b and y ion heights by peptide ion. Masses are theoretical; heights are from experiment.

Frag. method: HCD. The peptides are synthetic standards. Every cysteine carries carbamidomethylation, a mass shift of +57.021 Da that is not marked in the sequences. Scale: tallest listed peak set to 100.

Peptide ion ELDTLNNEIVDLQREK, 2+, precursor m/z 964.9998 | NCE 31
147.113 5 y1
243.134 16 b2
276.155 5 y2
358.161 13 b3
432.257 23 y3
459.209 38 b4
560.315 32 y4
565.314 1 y9(2+)
572.293 16 b5
622.336 5 y10(2+)
673.399 97 y5
679.357 22 y11(2+)
686.336 11 b6
735.899 21 y12(2+)
786.423 53 y13(2+)
788.426 97 y6
800.378 8 b7
843.936 34 y14(2+)
887.495 100 y7
891.947 4 b15(2+)
900.479 11 y15(2+)
929.421 14 b8
1000.579 72 y8
1042.505 5 b9
1129.621 35 y9
1141.573 1 b10
1243.664 51 y10
1256.600 3 b11
1357.707 79 y11
1369.685 3 b12
1470.791 15 y12
1571.839 3 y13
1653.844 1 b14
1686.866 4 y14

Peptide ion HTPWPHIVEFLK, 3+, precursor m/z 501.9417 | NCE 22
147.113 19 y1
239.114 65 b2
260.197 3 y2
261.627 2 b4(2+)
310.153 1 b5(2+)
374.734 2 y6(2+)
378.682 53 b6(2+)
407.265 8 y3
435.224 22 b7(2+)
443.263 4 y7(2+)
484.759 6 b8(2+)
491.790 26 y8(2+)
522.246 11 b4
536.308 4 y4
549.280 20 b9(2+)
584.829 5 y9(2+)
619.299 4 b5
622.814 28 b10(2+)
633.356 100 y10(2+)
635.376 28 y5
679.356 11 b11(2+)
683.880 40 y11(2+)
748.460 30 y6
756.358 3 b6
885.519 6 y7
982.572 17 y8

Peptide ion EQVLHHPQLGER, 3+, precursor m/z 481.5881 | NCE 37
175.119 14 y1
304.162 1 y2
304.164 1 b5(2+)
350.193 9 y6(2+)
357.177 1 b3
361.183 12 y3
418.722 11 y7(2+)
474.267 25 y4
487.252 6 y8(2+)
543.794 2 y9(2+)
593.328 3 y10(2+)
602.326 18 y5
607.320 1 b5
699.378 100 y6
744.379 1 b6
836.437 25 y7
973.496 3 y8
1086.580 1 y9

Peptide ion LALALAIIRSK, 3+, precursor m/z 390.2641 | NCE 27
147.113 17 y1
185.128 97 b2
298.213 23 b3
344.229 11 y6(2+)
369.250 14 b4
400.771 37 y7(2+)
436.290 33 y8(2+)
492.832 55 y9(2+)
503.330 95 y4
528.350 31 y10(2+)
616.414 44 y5
687.451 100 y6
800.535 36 y7
871.572 23 y8

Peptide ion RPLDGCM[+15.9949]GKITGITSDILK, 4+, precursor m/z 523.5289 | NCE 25
147.113 10 y1
254.161 4 b2
260.197 5 y2
288.174 3 y5(2+)
338.697 27 y6(2+)
367.245 4 b3
373.281 4 y3
395.239 4 y7(2+)
482.272 8 b4
488.308 10 y4
506.259 14 b14(3+)
516.242 6 b9(2+)
518.274 5 y14(3+)
539.294 4 b5
572.784 10 b10(2+)
575.340 41 y5
611.306 4 b17(3+)
623.308 6 b11(2+)
623.374 5 y12(2+)
651.818 100 b12(2+)
676.388 87 y6
696.892 10 y13(2+)
708.360 40 b13(2+)
758.884 3 b14(2+)
776.907 3 y14(2+)
846.360 4 b7
846.493 6 y8
859.914 4 b16(2+)
903.381 3 b8

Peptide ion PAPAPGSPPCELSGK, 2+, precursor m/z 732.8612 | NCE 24
147.113 3 y1
169.097 15 b2
266.150 6 b3
337.187 31 b4
564.771 53 y11(2+)
578.293 5 b7
648.816 100 y13(2+)
684.335 13 y14(2+)
887.429 12 y8
1128.535 41 y11
1296.625 6 y13

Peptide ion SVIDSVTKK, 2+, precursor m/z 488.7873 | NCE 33
147.113 22 y1
187.108 52 b2
275.208 17 y2
281.682 1 y5(2+)
300.192 2 b3
339.195 1 y6(2+)
376.255 26 y3
395.737 20 y7(2+)
415.219 5 b4
445.271 4 y8(2+)
475.324 6 y4
502.251 1 b5
562.356 40 y5
677.383 72 y6
790.467 100 y7
889.535 1 y8

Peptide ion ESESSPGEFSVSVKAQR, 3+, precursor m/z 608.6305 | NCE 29
175.119 4 y1
217.082 10 b2
303.178 2 y2
346.124 5 b3
374.215 7 y3
433.157 2 b4
437.759 2 y8(2+)
502.310 8 y4
511.293 8 y9(2+)
575.814 3 y10(2+)
601.378 3 y5
604.325 13 y11(2+)
652.852 100 y12(2+)
688.410 15 y6
696.367 22 y13(2+)
739.884 14 y14(2+)
787.478 6 y7
804.405 4 y15(2+)
847.921 10 y16(2+)
874.510 9 y8
1021.579 7 y9
1207.643 2 y11
1304.696 1 y12

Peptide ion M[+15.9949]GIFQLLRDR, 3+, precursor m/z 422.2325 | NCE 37
175.119 62 y1
205.064 8 b2
223.627 2 y3(2+)
280.169 7 y4(2+)
290.146 14 y2
318.148 5 b3
336.711 17 y5(2+)
400.741 30 y6(2+)
446.247 2 y3
474.275 100 y7(2+)
530.817 13 y8(2+)
559.327 25 y9(2+)
559.331 25 y4
672.415 5 y5
800.474 2 y6

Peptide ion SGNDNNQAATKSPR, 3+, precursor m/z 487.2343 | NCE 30
145.061 11 b2
259.104 3 b3
272.172 5 y2
294.677 2 y5(2+)
330.195 7 y6(2+)
359.204 14 y3
365.714 6 y7(2+)
374.131 3 b4
429.743 3 y8(2+)
486.765 12 y9(2+)
487.299 100 y4
543.786 15 y10(2+)
588.346 8 y5
601.300 23 y11(2+)
658.321 15 y12(2+)
659.383 8 y6
686.832 11 y13(2+)
730.421 10 y7
858.479 2 y8